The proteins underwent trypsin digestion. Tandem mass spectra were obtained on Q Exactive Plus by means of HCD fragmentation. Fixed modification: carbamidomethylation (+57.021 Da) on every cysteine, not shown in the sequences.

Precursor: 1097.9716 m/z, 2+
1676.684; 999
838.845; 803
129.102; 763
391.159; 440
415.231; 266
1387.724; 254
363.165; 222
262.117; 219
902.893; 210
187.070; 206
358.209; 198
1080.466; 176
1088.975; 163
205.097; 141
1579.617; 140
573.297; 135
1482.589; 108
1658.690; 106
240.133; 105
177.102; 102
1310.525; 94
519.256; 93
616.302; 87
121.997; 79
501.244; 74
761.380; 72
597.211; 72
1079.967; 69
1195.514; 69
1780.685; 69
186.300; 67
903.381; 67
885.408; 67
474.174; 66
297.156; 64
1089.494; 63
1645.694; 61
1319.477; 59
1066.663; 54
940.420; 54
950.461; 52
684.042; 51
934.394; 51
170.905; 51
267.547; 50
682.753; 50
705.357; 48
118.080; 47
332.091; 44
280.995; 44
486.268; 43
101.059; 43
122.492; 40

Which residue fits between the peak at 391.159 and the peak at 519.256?
A residue mass of 128.095, that of lysine (K), matches the observed gap of 128.097.

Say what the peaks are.
358.209 y4 | 415.231 y5 | 486.268 y6 | 573.297 y7 | 761.380 y9 | 1080.466 y12 | 1195.514 y13 | 1310.525 y14 | 1482.589 y16 | 1579.617 y17 | 1676.684 y18 | 838.845 y18++ | 902.893 y19++ | 205.097 b2 | 262.117 b3 | 391.159 b4 | 519.256 b5 | 616.302 b6 | 885.408 b9 | 1780.685 b18 | 129.102 y1-H2O | 1658.690 y18-H2O | 501.244 b5-H2O | 177.102 a2 | 363.165 a4 | 1088.975 prec-H2O++ | 187.070 internal-GE | 597.211 internal-PPGDDD

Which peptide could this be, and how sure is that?
1. GFGEKPPGDDDMGMSTSAGPGGK (very strong, 99%)

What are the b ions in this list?
b2, b3, b4, b5, b6, b9 and b18.

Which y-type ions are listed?
y4, y5, y6, y7, y9, y12, y13, y14, y16, y17, y18 and y19.